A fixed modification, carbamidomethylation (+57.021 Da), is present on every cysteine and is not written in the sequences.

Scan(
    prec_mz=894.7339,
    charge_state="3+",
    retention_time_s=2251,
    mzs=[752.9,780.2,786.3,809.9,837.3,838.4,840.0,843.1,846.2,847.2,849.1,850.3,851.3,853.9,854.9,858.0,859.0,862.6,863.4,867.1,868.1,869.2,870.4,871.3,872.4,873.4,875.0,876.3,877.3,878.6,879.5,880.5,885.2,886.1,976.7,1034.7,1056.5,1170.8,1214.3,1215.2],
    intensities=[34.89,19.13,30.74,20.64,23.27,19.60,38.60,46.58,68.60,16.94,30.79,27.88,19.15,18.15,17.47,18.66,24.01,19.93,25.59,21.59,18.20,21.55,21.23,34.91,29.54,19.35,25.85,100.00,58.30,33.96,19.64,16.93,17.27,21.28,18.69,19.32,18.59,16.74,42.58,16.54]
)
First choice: GVVSDNCYPFSGREQNDEASPTPR
Confidence: possible, 60%
Observed mass: 2681.180 Da
Peak labels: y21³⁺ = 809.9, b15-H2O²⁺ = 840.0, y22³⁺ = 843.1, y15²⁺ = 846.2, b15²⁺ = 849.1, y20²⁺ = 1170.8, y21²⁺ = 1214.3

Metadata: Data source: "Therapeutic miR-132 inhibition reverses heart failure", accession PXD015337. Organism(s): Rattus norvegicus. Neonatal rat cardiomyocytes were transfected with pre-miR-132 or a negative control miRNA to study how miR-132 overexpression changes the membrane proteome. The proteomic data support a larger study of antimiR-132 as a heart failure therapy. Membrane protein extraction (Mem-PER kit), urea/thiourea denaturation, DTT/iodoacetamide, acetone precipitation, trypsin digestion, C18 cleanup; nanoLC 2 h gradient, Orbitrap Fusion Lumos, CID MS2 in ion trap; each sample injected twice. Sample conditions: material: neonatal rat cardiomyocytes, membrane protein fraction. Protein digestion was performed with trypsin. The data come from Orbitrap Fusion Lumos. Fragment tolerance: 0.5 m/z.